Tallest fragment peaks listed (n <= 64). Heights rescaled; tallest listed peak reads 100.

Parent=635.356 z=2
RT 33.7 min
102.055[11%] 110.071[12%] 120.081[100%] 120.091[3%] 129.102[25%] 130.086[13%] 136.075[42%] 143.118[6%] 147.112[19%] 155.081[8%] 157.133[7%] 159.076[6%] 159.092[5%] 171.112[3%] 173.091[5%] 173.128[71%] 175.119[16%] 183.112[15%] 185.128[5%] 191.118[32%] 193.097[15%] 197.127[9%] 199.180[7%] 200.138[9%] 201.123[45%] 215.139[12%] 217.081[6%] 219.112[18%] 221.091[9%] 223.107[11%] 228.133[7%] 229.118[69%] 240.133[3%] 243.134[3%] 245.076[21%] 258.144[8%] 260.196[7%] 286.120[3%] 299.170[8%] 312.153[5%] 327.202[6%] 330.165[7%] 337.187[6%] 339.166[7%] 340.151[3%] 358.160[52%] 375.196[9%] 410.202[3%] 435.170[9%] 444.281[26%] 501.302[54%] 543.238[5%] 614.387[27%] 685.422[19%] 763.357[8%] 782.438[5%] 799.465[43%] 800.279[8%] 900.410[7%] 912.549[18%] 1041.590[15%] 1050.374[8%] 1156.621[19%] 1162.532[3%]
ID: no confident match
Observed mass: 1268.697 Da

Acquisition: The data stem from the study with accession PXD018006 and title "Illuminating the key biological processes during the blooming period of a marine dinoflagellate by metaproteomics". Origin (species): Prorocentrum donghaiense. Sample conditions: material: cells (field phytoplankton); setting: coastal sea, dinoflagellate bloom area; extract: tryptic peptides, high-pH reversed-phase fraction. The digesting enzyme was trypsin. Spectra from Q Exactive HF, fragmentation method HCD.